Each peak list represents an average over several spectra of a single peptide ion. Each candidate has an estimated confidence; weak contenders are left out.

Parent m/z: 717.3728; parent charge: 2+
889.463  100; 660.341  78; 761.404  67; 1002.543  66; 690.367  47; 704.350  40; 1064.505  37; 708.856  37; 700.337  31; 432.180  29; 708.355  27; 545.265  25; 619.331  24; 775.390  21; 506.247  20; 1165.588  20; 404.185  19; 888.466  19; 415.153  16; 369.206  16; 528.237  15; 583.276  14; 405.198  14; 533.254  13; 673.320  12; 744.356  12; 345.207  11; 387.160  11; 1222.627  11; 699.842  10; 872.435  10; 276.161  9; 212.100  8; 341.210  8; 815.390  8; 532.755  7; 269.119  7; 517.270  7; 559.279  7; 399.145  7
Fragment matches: 276.161 y2 +TR | 405.198 y3 +E | 506.247 y4 +T | 619.331 y5 +L | 690.367 y6 +A | 761.404 y7 +A | 889.463 y8 +Q | 1002.543 y9 +I | 1222.627 y11 +GY | 660.341 y12^2+ +P | 212.100 b2 +NP | 269.119 b3 +G | 432.180 b4 +Y | 545.265 b5 +I | 673.320 b6 +Q | 744.356 b7 +A | 815.390 b8 +A | 872.435 y8-NH3 | 415.153 b4-NH3 | 528.237 b5-NH3 | 404.185 a4 | 517.270 a5 | 708.355 precursor-H2O^2+ | 708.856 precursor-NH3^2+ | 559.279 internal PGYIQ
Suggested sequence: NPGYIQAALTETR
Estimated probability: 0.99
Modified residues: none
Elemental formula: C62H100N18O21
Explained intensity: 72%
Order not fixed by the main ion series: T12-R13

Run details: The sample under study is from Zea mays. Dissociation method: CID.